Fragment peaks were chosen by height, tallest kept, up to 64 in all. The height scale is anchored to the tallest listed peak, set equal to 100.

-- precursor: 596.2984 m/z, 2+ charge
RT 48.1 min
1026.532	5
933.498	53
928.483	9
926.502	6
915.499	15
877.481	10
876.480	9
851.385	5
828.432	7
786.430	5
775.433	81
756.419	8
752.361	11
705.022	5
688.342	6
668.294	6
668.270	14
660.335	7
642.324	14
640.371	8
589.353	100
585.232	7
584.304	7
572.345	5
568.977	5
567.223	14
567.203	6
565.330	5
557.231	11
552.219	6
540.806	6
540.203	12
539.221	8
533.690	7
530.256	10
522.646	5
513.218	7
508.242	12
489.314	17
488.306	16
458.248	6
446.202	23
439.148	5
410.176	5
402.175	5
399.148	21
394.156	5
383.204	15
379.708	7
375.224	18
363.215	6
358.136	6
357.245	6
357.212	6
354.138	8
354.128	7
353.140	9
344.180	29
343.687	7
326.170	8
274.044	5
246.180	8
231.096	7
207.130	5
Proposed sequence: EEGTWTIEVK 0.50; else EEGTWTLEVK 0.50
Precursor neutral mass: 1190.582 Da
Peak annotations (first sequence):
mz,ion
231.10,a2
246.18,y2
326.17,int TIE-H2O
344.18,int TIE
357.21,y3-H2O
375.22,y3
379.71,y6-NH3²⁺
399.15,b4-H2O
446.20,int GTWT
458.25,y8-H2O²⁺
488.31,y4
530.26,int WTIE
585.23,b5-H2O
589.35,y5
775.43,y6
876.48,y7
915.50,y8-H2O
933.50,y8

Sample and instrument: The digest was prepared with trypsin. Which instrument? timsTOF Pro.